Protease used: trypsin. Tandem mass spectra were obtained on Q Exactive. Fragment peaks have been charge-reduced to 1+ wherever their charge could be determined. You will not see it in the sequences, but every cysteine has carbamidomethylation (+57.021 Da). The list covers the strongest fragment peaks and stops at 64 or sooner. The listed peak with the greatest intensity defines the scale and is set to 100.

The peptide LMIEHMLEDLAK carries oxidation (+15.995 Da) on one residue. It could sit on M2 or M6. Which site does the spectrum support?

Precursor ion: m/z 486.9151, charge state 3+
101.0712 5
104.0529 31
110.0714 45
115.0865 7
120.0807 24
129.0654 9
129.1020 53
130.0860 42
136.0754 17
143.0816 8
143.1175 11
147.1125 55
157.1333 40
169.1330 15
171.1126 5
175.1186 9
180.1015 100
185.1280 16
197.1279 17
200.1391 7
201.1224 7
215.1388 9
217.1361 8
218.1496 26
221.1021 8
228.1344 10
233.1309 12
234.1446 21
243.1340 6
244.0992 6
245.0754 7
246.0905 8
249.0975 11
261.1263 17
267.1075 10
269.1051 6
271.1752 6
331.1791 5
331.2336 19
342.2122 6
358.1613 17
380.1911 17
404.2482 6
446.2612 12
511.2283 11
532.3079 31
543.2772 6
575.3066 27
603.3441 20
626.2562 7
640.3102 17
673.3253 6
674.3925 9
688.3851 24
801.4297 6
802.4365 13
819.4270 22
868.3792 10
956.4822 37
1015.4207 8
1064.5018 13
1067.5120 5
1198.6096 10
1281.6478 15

With the modification at M2, the peptide reads LM[Oxidation]IEHMLEDLAK. Evidence: b5 at 640.3102, y7 at 819.4270 and y8 at 956.4822. Fits M2. Does not fit M6.

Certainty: 0.99
Ions assigned: 104.0529 is imm M, 110.0714 is imm H, 129.1020 is y1-H2O, 130.0860 is y1-NH3, 147.1125 is y1, 197.1279 is b2-CH4SO, 200.1391 is y2-H2O, 201.1224 is y2-NH3, 218.1496 is y2, 233.1309 is a2, 261.1263 is b2, 331.2336 is y3, 358.1613 is int(LED), 380.1911 is int(IEH), 446.2612 is y4, 575.3066 is y5, 640.3102 is b5, 673.3253 is y11^2, 688.3851 is y6, 819.4270 is y7, 956.4822 is y8, 1064.5018 is b9-CH4SO, 1067.5120 is y9-H2O, 1198.6096 is y10, 1281.6478 is y11-CH4SO